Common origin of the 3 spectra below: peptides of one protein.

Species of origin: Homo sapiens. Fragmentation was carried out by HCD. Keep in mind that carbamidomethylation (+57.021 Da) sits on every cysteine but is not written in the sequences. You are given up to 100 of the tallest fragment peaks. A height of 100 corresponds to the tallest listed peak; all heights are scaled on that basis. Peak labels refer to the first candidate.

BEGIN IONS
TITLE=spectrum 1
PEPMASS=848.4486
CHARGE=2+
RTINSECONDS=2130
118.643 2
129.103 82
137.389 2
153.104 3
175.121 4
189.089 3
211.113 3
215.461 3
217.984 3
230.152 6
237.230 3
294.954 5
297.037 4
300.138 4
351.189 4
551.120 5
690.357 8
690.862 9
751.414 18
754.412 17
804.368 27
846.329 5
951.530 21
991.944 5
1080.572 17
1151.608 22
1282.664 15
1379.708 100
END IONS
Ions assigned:
| m/z | ion |
|---|---|
| 175.121 | y1 |
| 189.089 | b2 |
| 230.152 | int. TK |
| 300.138 | int. PMA |
| 690.357 | y13^2 |
| 690.862 | y13^2+i |
| 751.414 | y7 |
| 754.412 | y14^2 |
| 951.530 | y9 |
| 1080.572 | y10 |
| 1151.608 | y11 |
| 1282.664 | y12 |
| 1379.708 | y13 |
Rank 1: STKPMAESITYAAVAR 99%

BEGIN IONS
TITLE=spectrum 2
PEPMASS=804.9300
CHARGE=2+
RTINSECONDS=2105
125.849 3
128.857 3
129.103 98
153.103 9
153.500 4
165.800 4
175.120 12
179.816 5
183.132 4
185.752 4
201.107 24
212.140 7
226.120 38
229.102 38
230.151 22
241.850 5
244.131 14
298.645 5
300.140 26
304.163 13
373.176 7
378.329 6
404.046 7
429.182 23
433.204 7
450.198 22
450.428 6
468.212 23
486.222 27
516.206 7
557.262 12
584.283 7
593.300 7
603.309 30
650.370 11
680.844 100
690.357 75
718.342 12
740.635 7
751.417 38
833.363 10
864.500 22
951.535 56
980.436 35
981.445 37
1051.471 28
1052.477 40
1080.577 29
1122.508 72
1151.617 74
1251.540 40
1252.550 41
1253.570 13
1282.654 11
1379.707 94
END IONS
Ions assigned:
| m/z | ion |
|---|---|
| 175.120 | y1 |
| 212.140 | b2-18 |
| 230.151 | b2 |
| 300.140 | int. PMA |
| 429.182 | int. PMAE |
| 650.370 | y6 |
| 690.357 | y13^2 |
| 751.417 | y7 |
| 864.500 | y8 |
| 951.535 | y9 |
| 1080.577 | y10 |
| 1151.617 | y11 |
| 1282.654 | y12 |
| 1379.707 | y13 |
Rank 1: TKPMAESITYAAVAR 99%

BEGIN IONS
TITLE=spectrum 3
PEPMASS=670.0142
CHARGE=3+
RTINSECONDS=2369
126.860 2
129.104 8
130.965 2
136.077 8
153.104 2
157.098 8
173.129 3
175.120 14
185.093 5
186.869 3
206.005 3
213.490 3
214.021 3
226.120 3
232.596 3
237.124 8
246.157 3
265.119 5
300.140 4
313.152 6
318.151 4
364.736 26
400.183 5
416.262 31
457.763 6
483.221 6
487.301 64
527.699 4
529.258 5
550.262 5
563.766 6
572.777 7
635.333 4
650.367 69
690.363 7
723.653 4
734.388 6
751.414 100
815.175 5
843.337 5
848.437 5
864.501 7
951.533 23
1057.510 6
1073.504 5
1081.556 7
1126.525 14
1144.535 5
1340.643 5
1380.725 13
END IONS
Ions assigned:
| m/z | ion |
|---|---|
| 136.077 | imm. Y |
| 157.098 | a2 |
| 175.120 | y1 |
| 185.093 | b2 |
| 226.120 | int. PQ |
| 237.124 | int. TY-28 |
| 246.157 | y2 |
| 265.119 | int. TY |
| 300.140 | int. PMA |
| 313.152 | b3 |
| 400.183 | b4 |
| 416.262 | y4 |
| 483.221 | b5-18 |
| 487.301 | y5 |
| 529.258 | b10^2 |
| 563.766 | b11-18^2 |
| 572.777 | b11^2 |
| 650.367 | y6 |
| 690.363 | y13^2 |
| 734.388 | y7-17 |
| 751.414 | y7 |
| 848.437 | y16^2 |
| 864.501 | y8 |
| 951.533 | y9 |
| 1057.510 | b10 |
| 1126.525 | b11-18 |
| 1144.535 | b11 |
| 1340.643 | b13-18 |
Rank 1: SPQSTKPMAESITYAAVAR 99%

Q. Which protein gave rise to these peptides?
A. Leukocyte-associated immunoglobulin-like receptor 1 (LAIR1, Q6GTX8).

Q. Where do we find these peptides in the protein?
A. SPQSTKPMAESITYAAVAR (268-286), STKPMAESITYAAVAR (271-286), TKPMAESITYAAVAR (272-286).

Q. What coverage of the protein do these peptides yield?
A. The coverage comes to 19 of 287 residues, or 7%.